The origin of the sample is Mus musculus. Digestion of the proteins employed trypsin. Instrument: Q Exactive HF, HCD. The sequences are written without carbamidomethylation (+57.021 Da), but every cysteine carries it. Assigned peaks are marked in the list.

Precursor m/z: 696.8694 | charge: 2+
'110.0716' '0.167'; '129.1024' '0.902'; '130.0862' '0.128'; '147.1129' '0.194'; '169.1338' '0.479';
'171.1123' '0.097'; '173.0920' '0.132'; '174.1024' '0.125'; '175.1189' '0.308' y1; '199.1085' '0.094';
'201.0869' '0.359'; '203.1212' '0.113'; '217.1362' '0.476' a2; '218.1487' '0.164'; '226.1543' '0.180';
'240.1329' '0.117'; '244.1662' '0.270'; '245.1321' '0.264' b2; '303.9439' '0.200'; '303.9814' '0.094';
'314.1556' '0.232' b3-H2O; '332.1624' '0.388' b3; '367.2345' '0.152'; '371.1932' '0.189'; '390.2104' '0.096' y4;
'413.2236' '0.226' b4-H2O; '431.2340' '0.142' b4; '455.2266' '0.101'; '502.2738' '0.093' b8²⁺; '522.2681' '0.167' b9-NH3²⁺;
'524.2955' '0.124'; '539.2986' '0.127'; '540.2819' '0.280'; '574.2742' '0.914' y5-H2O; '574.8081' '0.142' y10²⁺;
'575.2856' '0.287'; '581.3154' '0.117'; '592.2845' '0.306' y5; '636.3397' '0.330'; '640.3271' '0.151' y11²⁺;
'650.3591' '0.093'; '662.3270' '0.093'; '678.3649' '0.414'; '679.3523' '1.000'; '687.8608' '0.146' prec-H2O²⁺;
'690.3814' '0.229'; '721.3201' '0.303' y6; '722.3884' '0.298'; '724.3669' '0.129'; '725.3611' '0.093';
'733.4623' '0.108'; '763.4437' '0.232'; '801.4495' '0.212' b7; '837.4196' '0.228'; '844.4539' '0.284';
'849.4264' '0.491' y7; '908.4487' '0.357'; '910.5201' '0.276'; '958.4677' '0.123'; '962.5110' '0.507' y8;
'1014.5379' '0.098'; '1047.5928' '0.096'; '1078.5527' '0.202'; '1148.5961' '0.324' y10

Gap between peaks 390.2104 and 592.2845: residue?
Observed difference: 202.0741. Matching residue: tryptophan (W) with oxidation. Residue mass: 202.0742.

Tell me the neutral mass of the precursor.
In daltons, 1391.724, from (m/z − 1.00728) × 2.

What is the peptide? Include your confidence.
IMSVIKEW[+15.9949]GTGR
Confidence: good, 90%

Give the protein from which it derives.
Sarcoplasmic/endoplasmic reticulum calcium ATPase 1 (Atp2a1, Q8R429), residues 545 to 556.